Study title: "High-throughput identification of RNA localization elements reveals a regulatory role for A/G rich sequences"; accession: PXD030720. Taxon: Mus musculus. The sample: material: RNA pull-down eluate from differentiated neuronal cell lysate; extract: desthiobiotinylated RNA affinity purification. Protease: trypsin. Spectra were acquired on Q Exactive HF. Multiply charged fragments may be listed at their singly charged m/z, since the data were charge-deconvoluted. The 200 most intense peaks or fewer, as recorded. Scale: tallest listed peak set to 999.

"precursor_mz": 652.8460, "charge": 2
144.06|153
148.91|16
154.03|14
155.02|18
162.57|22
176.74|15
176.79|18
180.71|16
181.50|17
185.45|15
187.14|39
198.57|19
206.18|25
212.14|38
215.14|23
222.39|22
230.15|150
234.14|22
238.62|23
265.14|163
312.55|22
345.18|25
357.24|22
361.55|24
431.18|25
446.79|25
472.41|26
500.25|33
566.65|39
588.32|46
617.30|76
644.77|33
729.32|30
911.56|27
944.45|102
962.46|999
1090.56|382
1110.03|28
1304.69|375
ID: ITKPTTYHESK
Estimated confidence: fairly confident, 90%
PTMs: none
Monoisotopic mass: 1303.6772 Da
Bonds covered: 4 of 10
Source protein: Double-stranded RNA-specific editase 1 (Adarb1, Q91ZS8)
Observed mass: 1303.677 Da
Fragment matches: 187.14 a_2, 212.14 int(TK-H2O), 215.14 b_2, 230.15 int(TK), 234.14 y_2, 345.18 y_3-H2O, 500.25 y_4, 729.32 int(PTTYHE), 944.45 y_8-H2O, 962.46 y_8, 1090.56 y_9, 1304.69 precursor